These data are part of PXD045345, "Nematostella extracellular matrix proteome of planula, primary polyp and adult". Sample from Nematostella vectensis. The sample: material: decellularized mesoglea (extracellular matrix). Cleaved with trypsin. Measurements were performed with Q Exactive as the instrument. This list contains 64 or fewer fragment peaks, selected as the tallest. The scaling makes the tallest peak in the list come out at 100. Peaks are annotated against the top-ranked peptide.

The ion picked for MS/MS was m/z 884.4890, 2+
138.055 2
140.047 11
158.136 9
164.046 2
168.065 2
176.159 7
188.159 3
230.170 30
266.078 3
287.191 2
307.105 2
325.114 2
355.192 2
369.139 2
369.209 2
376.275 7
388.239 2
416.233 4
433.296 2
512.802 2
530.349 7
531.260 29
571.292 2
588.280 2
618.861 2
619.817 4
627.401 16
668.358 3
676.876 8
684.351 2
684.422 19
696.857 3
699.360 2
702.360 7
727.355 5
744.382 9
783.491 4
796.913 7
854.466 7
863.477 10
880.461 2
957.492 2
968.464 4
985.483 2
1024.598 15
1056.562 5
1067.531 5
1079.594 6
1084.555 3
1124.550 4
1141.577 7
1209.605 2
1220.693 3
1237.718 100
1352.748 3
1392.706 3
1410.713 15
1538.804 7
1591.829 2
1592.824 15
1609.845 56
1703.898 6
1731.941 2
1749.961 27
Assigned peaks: [(376.28, "y1 +K[TMT6plex]"), (433.30, "y2 +G"), (530.35, "y3 +P"), (627.40, "y4 +P"), (684.42, "y5 +G"), (783.49, "y6 +V"), (1024.60, "y9 +P[Oxidation]GA"), (512.80, "y9++"), (1237.72, "y11 +GR"), (1352.75, "y12 +D"), (676.88, "y12++"), (287.19, "b1 +[TMT6plex]-G"), (416.23, "b2 +E"), (531.26, "b3 +D"), (588.28, "b4 +G"), (744.38, "b5 +R"), (985.48, "b8 +P[Oxidation]GA"), (1084.56, "b9 +V"), (1141.58, "b10 +G"), (571.29, "b10++"), (619.82, "b11++ +P"), (1392.71, "b13 +PG"), (696.86, "b13++"), (1220.69, "y11-NH3"), (727.36, "b5-NH3"), (968.46, "b8-NH3"), (1067.53, "b9-NH3"), (1124.55, "b10-NH3"), (388.24, "a2"), (957.49, "a8"), (1056.56, "a9"), (230.17, "tag ion")]
Best candidate: [TMT6plex]-GEDGRP[Oxidation]GAVGPPGK[TMT6plex]
Reliability: 70%
Lower-ranked matches: other, probability 30%
Precursor neutral mass: 1766.963 Da